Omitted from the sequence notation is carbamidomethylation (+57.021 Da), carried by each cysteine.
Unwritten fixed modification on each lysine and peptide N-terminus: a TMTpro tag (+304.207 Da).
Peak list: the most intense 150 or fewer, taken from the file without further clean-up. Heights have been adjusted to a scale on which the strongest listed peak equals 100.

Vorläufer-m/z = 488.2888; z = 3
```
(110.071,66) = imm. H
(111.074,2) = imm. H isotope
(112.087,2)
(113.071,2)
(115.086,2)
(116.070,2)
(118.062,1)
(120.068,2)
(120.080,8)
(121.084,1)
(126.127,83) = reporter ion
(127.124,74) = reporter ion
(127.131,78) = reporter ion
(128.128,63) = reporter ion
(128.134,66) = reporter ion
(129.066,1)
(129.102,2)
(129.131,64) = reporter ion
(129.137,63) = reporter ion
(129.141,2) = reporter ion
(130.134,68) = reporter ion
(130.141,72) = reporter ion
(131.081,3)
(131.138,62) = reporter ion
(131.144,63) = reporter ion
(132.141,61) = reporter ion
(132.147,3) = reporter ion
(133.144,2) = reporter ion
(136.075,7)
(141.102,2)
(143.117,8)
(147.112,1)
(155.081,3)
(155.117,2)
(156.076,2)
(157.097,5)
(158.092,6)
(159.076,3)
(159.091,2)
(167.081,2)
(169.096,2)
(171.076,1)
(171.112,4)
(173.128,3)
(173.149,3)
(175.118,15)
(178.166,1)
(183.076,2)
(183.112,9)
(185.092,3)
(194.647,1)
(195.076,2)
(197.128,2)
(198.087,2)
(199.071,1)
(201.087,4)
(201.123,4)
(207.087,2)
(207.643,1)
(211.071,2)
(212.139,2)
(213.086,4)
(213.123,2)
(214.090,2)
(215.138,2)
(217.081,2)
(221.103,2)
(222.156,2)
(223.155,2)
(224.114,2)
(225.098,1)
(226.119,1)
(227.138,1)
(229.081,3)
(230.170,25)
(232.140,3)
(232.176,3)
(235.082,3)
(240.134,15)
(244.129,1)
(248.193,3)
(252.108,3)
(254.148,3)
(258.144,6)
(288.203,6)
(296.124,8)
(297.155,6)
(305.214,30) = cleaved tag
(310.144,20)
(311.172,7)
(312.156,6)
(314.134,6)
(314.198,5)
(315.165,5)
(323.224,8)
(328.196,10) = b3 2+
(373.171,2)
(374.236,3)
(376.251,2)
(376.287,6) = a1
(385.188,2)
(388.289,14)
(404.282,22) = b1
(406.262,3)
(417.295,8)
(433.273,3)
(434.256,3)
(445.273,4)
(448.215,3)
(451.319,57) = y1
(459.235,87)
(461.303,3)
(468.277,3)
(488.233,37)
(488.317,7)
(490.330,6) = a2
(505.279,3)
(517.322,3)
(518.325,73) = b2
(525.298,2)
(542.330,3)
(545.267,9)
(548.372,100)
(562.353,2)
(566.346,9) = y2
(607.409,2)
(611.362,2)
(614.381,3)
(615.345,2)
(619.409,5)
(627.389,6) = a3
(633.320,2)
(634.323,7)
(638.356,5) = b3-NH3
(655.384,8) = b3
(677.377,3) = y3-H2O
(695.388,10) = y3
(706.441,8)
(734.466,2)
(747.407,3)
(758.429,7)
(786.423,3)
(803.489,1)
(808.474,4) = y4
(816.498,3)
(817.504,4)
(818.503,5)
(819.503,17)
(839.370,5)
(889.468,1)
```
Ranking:
* VNHLEDK (prob. 98%)
Bonds covered: 6 of 6 | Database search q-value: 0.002 | Taxon: Mus musculus

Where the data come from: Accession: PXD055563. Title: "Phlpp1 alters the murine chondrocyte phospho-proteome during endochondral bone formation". Organism: Mus musculus. Sample conditions: material: chondrocytes; extract: total protein (unenriched); fraction: 02. Cleavage enzyme: trypsin. Instrument used: Orbitrap Fusion Lumos.